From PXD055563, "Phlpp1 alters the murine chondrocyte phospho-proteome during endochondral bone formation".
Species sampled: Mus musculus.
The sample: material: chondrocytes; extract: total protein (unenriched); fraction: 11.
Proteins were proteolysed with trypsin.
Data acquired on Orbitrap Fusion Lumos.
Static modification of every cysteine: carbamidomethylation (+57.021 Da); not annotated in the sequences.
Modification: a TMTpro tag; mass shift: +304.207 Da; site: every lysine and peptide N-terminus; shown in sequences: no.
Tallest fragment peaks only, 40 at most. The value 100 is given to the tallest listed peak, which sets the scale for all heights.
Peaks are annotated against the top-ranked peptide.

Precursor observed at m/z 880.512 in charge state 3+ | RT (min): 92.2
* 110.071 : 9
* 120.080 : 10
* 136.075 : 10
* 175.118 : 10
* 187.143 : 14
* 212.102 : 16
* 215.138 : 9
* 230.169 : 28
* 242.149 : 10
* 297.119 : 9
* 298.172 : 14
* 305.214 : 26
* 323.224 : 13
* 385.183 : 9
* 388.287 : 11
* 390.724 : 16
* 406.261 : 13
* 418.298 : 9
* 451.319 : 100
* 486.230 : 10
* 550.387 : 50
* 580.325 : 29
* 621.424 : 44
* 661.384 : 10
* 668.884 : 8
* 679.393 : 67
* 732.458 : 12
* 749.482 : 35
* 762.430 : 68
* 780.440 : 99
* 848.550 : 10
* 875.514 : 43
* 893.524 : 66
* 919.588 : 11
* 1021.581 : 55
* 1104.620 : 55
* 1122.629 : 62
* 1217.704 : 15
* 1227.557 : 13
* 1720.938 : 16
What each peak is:
451.319,y1 +K
550.387,y2 +V
621.424,y3 +A
749.482,y4 +Q
848.550,y5 +V
919.588,y6 +A
406.261,b1 +T
580.325,b3 +SS
679.393,b4 +V
780.440,b5 +T
893.524,b6 +L
1021.581,b7 +Q
1122.629,b8 +T
1720.938,b14
732.458,y4-NH3
661.384,b4-H2O
762.430,b5-H2O
875.514,b6-H2O
1104.620,b8-H2O
1217.704,b9-H2O
187.143,TL-CO internal
215.138,TL internal
242.149,LQ internal
385.183,AQNA internal
305.214,tag ion
Proposed peptide: TSSVTLQTITAQNAAVQAVK [99%]
Mods: only the fixed ones
Chemical formula: C102[13C]14H201N27[15N]4O37
Monoisotopic mass: 2638.5151 Da
Explained intensity: 83%
Species: Mus musculus
Order not fixed by the main ion series: I9-A14